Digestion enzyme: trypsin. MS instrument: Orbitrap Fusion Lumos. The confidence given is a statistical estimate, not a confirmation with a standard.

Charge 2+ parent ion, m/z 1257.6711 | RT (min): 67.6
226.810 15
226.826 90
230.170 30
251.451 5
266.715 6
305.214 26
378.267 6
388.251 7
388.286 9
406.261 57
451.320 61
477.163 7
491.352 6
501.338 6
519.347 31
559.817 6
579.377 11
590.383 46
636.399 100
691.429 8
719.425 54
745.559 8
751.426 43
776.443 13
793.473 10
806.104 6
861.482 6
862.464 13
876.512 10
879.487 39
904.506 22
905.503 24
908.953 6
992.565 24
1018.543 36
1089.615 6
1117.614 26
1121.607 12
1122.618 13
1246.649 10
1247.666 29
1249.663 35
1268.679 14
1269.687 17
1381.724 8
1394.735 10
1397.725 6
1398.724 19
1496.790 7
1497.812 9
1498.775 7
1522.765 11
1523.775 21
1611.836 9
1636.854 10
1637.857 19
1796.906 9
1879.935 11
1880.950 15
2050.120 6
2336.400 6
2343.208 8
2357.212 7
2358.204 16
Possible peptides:
1. (tmtpro)-TLAEGQNVEFEIQDGQK(tmtpro)	99%
Modifications: a TMTpro tag on the N-terminus and a TMTpro tag on K17; Chemical formula: C97[13C]14H178N24[15N]4O37; Calculated monoisotopic mass: 2513.3259 Da; Cleavages seen: 16 of 16; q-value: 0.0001; Measured neutral mass: 2513.328 Da; Order taken from the database: none
Peak labels: y(3)+ = 636.399; y(1)+ = 451.320; b(1)+ = 406.261; b(4)+ = 719.425; b(3)+ = 590.383; y(4)+ = 751.426; y(5)+ = 879.487; b(7)+ = 1018.543; b(2)+ = 519.347; b(8)+ = 1117.614; tag ion = 305.214; y(6)+ = 992.565; b(6)+ iso1 = 905.503; b(6)+ = 904.506; y(8)+ iso1 = 1269.687; y(8)+ = 1268.679; y(5)-NH3+ = 862.464; y(7)+ iso1 = 1122.618; b(5)+ = 776.443; y(7)+ = 1121.607; y(2)+ = 579.377; b(11)+ = 1522.765; b(9)+ = 1246.649; a(6)+ = 876.512; a(4)+ = 691.429; y(10)+ = 1496.790; a(8)+ = 1089.615; a(2)+ = 491.352; y(5)-H2O+ = 861.482; y(9)+ = 1397.725; b(2)-H2O+ = 501.338; a(1)+ = 378.267